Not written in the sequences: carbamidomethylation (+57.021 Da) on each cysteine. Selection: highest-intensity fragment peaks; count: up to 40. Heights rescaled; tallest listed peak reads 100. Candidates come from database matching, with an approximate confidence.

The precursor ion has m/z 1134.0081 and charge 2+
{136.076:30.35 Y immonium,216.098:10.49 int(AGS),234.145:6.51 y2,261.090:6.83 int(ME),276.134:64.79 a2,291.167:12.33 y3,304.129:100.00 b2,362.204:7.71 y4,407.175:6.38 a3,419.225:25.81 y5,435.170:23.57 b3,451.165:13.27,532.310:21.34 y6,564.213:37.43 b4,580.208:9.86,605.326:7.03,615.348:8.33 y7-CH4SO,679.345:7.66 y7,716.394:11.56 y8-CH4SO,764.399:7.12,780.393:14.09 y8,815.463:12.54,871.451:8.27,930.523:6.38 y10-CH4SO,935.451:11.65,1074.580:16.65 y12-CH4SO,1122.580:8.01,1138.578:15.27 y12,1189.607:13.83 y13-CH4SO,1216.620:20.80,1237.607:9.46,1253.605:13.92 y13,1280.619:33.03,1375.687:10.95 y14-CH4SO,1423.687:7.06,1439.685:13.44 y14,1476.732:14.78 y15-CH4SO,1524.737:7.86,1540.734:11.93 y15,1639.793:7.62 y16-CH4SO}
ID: [+26.0157]-NYMEYTWDGSTLTM[+15.9949]LGAGSK
Probability correct: 0.90
Mods: an acetaldehyde adduct on the N-terminus and oxidation on M14; Precursor error: +4.2 ppm; Share of listed intensity explained: 77%; Bonds covered: 14 of 19; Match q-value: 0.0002; Order not shown by the fragments: N1-Y2, G9-L12, S19-K20

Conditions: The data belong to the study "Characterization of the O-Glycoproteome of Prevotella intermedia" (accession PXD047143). Derived from Prevotella intermedia ATCC 25611 = DSM 20706. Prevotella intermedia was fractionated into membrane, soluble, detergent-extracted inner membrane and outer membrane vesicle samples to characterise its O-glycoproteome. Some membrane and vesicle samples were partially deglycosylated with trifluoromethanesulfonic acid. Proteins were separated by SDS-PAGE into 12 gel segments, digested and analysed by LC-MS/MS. Sample details: strain: ATCC 25611. The proteins were cleaved with trypsin. The mass spectrometer used for acquisition was Orbitrap Fusion Lumos.